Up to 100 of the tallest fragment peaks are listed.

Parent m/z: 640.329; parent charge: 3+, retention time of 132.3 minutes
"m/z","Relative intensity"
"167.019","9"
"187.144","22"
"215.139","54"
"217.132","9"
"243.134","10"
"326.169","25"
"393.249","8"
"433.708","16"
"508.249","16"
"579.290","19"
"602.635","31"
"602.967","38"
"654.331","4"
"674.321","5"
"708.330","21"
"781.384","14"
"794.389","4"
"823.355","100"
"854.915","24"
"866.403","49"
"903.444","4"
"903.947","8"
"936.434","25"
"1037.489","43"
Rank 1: LPFTLHDTKPDYAC(+57.02)LK
P(correct): 0.90
Lower-ranked matches: none
Elemental formula: C88H135N21O25S
Calculated monoisotopic mass: 1917.9659 Da
Bonds covered: 6 of 15
Protein match: Electron transfer flavoprotein-ubiquinone oxidoreductase (PP_4203, Q88F95)
Position in protein: 426-441
Protein's organism: Pseudomonas putida
Assignments:
- y7 2+, 433.708
- y15 3+, 602.635
- y15 3+ isotope, 602.967
- y5, 654.331
- y11 2+, 674.321
- y13 2+, 781.384
- y14 2+, 854.915
- y7, 866.403
- y15 2+, 903.444
- y15 2+ isotope, 903.947
Probably co-isolated: ELTIDEAGFER, charge 2, m/z 640.31; its peaks: b2 243.134, y4 508.249, y5 579.290, y6 708.330, y7 823.355, y8 936.434, y9 1037.489

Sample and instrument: Taxon: Pseudomonas putida KT2440. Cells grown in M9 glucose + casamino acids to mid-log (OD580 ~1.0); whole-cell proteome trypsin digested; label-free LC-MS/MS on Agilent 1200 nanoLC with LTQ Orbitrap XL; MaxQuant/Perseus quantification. The sample: strain: PaW85 (KT2440 isogenic); material: whole cells; genotype: truA deletion; medium: M9 glucose + casamino acids; time: mid-log phase. Proteins were proteolysed with trypsin. Spectra were acquired on LTQ Orbitrap XL.